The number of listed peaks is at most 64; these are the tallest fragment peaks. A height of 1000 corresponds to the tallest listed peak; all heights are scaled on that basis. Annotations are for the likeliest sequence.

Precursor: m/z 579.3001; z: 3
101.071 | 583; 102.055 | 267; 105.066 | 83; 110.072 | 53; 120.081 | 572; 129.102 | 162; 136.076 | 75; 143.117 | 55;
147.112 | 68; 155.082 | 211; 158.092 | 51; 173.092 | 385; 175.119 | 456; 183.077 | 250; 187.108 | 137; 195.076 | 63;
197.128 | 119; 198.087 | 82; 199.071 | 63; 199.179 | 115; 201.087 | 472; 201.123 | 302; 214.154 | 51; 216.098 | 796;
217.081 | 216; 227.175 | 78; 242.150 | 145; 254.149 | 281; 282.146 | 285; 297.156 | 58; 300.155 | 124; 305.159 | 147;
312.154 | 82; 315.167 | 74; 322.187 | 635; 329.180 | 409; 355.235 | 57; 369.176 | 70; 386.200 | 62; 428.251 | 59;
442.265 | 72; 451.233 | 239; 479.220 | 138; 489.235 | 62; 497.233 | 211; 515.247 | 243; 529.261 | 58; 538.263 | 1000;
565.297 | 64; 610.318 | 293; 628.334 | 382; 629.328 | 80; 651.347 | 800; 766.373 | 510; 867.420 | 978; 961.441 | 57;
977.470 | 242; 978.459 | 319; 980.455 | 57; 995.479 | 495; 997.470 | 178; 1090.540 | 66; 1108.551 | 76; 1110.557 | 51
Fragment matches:
| m/z | ion |
|---|---|
| 175.12 | y1 +R |
| 322.19 | y2 +F |
| 451.23 | y3 +E |
| 538.26 | y4 +S |
| 651.35 | y5 +L |
| 766.37 | y6 +D |
| 867.42 | y7 +T |
| 995.48 | y8 +Q |
| 201.09 | b2 +EA |
| 300.16 | b3 +V |
| 515.25 | b5 +SQ |
| 628.33 | b6 +L |
| 158.09 | y1-NH3 |
| 305.16 | y2-NH3 |
| 977.47 | y8-H2O |
| 978.46 | y8-NH3 |
| 489.24 | y8-H2O(2+) |
| 183.08 | b2-H2O |
| 282.15 | b3-H2O |
| 369.18 | b4-H2O |
| 497.23 | b5-H2O |
| 610.32 | b6-H2O |
| 102.06 | a1 |
| 173.09 | a2 |
| 187.11 | int VS |
| 198.09 | int SQ-H2O |
| 199.07 | int TD-H2O |
| 199.18 | int LL-CO |
| 201.12 | int LS |
| 214.15 | int QL-CO |
| 216.10 | int SQ |
| 217.08 | int TD |
| 227.18 | int LL |
| 242.15 | int QL |
| 297.16 | int VSQ-H2O |
| 315.17 | int VSQ |
| 329.18 | int SQL |
| 355.24 | int QLL |
| 386.20 | int AVSQ |
| 428.25 | int VSQL |
| 442.27 | int SQLL |
| 101.07 | imm. Q |
| 120.08 | imm. F |
Best candidate: EAVSQLLQTDLSEFR
Confidence: confident
Molecular formula: C75H122N20O27 | Theoretical neutral mass: 1734.8788 Da | Explained intensity: 86% | Bonds covered: 12 of 14 | Measured neutral mass: 1734.878 Da | Order not shown by the fragments: E1-A2, S4-Q5

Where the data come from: Sample organism: Homo sapiens. Sample conditions: material: formalin-fixed paraffin-embedded tumor tissue; clinical group: diffuse large B-cell lymphoma; mixed: patient tumor and super-SILAC cell line standard; extract: tryptic peptides, strong anion exchange fractionation. Frag. method: HCD.